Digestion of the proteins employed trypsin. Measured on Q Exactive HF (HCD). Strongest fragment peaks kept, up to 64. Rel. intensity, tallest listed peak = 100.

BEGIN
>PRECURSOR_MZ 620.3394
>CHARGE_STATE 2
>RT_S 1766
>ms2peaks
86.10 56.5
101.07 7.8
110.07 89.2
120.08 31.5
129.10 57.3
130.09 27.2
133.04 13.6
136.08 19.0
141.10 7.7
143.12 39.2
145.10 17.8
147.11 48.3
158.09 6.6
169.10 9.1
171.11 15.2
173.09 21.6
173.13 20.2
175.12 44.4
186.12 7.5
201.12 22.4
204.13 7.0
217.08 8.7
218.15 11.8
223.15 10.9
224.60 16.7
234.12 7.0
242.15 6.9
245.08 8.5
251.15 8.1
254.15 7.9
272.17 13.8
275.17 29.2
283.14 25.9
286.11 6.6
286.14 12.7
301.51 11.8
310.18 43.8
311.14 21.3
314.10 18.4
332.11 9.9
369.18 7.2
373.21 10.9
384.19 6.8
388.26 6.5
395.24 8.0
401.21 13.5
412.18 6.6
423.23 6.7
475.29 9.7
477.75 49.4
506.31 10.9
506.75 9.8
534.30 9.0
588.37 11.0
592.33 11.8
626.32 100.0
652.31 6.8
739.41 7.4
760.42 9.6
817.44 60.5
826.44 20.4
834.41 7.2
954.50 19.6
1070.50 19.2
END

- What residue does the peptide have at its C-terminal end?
  Lysine [K].

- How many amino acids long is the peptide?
  Residues: 13.

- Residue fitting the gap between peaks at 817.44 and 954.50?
  The spacing of 137.06 matches histidine (H), whose residue mass is 137.06.

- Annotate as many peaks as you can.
  147.11 [y1], 218.15 [y2], 275.17 [y3], 388.26 [y4], 475.29 [y5], 588.37 [y6], 760.42 [y8], 817.44 [y9], 954.50 [y10], 477.75 [y10^2], 534.30 [y11^2], 173.09 [b2], 423.23 [b4], 652.31 [b7], 129.10 [y1-H2O], 130.09 [y1-NH3], 201.12 [y2-NH3], 834.41 [b9-H2O], 145.10 [a2], 395.24 [a4], 223.15 [internal-LH-CO], 242.15 [internal-IGA], 251.15 [internal-LH], 86.10 [imm(L/I)], 110.07 [imm(H)]

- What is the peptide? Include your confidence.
  TALHGGDISIGAK 0.99
Probably co-isolated: AVDESIPQPER, charge 2, m/z 620.81; its peaks: 171.11 [b2], 175.12 [y1], 286.14 [b3], 401.21 [y3], 626.32 [y5], 739.41 [y6], 826.44 [y7]